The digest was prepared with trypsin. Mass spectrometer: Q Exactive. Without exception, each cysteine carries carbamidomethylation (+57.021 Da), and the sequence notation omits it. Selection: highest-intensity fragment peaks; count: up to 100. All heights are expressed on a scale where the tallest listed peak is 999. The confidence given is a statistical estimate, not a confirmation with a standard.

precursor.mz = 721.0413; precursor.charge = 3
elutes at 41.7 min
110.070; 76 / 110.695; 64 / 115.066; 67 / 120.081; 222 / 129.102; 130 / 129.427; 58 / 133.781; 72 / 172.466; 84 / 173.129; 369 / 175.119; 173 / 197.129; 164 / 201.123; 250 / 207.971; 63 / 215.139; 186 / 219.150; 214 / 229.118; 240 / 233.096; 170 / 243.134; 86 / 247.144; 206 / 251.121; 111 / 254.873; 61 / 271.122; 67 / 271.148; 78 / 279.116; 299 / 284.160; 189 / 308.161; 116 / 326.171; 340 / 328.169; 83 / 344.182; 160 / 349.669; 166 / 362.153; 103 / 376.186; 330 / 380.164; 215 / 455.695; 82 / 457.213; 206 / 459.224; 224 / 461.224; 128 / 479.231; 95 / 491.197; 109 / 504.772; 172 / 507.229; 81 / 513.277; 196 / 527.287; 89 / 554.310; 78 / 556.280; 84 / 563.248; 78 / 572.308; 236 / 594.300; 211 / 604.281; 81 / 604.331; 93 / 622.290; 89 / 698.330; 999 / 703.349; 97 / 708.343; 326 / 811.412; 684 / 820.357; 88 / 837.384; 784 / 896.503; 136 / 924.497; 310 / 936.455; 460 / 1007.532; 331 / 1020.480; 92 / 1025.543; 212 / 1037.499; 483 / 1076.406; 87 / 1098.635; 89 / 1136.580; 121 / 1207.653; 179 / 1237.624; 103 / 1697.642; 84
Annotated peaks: no ion series assigned
Sequence: not identified